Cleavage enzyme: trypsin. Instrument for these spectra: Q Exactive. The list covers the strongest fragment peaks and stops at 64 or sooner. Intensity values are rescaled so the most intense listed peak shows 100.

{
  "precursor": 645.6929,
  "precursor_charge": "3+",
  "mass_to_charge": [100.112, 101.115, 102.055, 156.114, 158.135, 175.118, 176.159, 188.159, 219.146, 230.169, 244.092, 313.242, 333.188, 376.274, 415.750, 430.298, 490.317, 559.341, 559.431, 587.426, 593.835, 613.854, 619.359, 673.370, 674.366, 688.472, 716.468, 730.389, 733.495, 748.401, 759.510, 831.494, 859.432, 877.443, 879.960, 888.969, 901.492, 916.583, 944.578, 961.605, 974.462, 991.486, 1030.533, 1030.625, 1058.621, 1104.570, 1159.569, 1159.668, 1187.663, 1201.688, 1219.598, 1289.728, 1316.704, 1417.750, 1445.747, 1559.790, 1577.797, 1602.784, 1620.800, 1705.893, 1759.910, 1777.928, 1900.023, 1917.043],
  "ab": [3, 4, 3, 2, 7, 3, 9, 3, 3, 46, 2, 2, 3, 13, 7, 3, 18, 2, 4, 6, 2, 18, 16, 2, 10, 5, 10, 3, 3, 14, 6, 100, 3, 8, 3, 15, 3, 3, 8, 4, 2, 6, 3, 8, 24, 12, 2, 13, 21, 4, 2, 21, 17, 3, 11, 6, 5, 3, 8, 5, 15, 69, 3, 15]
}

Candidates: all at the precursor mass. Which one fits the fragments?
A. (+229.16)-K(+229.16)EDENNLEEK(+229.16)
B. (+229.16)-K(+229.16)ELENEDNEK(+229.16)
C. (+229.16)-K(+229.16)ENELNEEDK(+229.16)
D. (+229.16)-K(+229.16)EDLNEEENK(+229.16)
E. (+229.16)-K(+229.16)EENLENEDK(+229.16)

D, peptide (+229.16)-K(+229.16)EDLNEEENK(+229.16).

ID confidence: almost certain, 99%
Ions assigned:
ion	m/z
b3	831.494
intact tag	230.169
b5	1058.621
b6	1187.663
y2	490.317
b7	1316.704
y3	619.359
y4	748.401
y1	376.274
a6	1159.668
y7	1104.570
b8	1445.747
b2	716.468
b4	944.578
a5	1030.625
y5	877.443
b9	1559.790
y6	991.486
b1	587.426
a2	688.472
a1	559.431
y4-H2O	730.389
y5-H2O	859.432
imm. E	102.055
a8	1417.750
a4	916.583
y8	1219.598
y6-NH3	974.462
int(NE)	244.092